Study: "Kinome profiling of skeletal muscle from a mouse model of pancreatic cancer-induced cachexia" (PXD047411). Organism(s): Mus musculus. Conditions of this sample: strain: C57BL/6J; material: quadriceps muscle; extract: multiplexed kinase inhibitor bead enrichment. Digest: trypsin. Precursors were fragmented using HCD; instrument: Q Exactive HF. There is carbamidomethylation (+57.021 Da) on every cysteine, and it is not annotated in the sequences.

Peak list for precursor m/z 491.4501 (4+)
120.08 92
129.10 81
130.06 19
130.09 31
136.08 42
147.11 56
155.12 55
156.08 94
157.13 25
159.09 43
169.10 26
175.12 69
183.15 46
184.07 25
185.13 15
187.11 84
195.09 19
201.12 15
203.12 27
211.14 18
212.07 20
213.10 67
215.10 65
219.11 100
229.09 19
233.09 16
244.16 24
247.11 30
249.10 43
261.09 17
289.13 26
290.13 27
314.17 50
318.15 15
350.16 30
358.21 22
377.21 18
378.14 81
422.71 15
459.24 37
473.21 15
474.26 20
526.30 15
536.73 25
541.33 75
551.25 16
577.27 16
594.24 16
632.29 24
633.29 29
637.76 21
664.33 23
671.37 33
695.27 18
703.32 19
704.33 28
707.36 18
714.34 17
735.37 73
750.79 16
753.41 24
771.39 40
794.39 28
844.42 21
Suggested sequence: VDVMEDSDDNEHQVHGH
Estimated probability: 99%
Other candidates: none
Mass error: -4.9 ppm; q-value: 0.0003; Source protein: Histidine-rich calcium-binding protein (Hrc, Q9WVE4); Species: Mus musculus; Observed mass: 1961.771 Da
Matched peaks:
y1: 156.08
a2: 187.11
y2: 213.10
b2: 215.10
b3: 314.17
y3: 350.16
y9 2+: 536.73
y11 2+: 637.76
y2-H2O: 195.09
y12 2+: 695.27
y6: 714.34
y10 2+: 594.24
y13-H2O 2+: 750.79